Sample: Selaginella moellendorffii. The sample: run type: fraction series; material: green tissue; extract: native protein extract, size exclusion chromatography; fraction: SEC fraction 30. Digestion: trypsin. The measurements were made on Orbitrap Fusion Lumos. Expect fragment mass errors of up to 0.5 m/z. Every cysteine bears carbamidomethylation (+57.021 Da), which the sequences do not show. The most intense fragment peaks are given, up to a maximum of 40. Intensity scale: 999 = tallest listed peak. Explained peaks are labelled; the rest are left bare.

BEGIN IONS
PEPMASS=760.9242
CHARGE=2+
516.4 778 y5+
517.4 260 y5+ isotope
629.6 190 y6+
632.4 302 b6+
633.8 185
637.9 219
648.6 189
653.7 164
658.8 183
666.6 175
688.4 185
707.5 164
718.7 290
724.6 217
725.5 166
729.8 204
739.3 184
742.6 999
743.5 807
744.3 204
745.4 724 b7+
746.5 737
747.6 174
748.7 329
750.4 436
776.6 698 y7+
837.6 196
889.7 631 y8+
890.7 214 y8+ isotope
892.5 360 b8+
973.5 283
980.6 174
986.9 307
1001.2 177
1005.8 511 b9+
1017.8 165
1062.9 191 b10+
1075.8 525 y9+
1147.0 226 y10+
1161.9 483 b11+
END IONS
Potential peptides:
  FGGLAWLFLGVANR (prob. 99%)
Chemical formula: C74H109N19O16 | Calculated monoisotopic mass: 1519.8300 Da | Precursor error: +2.5 ppm | Bonds covered: 8 of 13 | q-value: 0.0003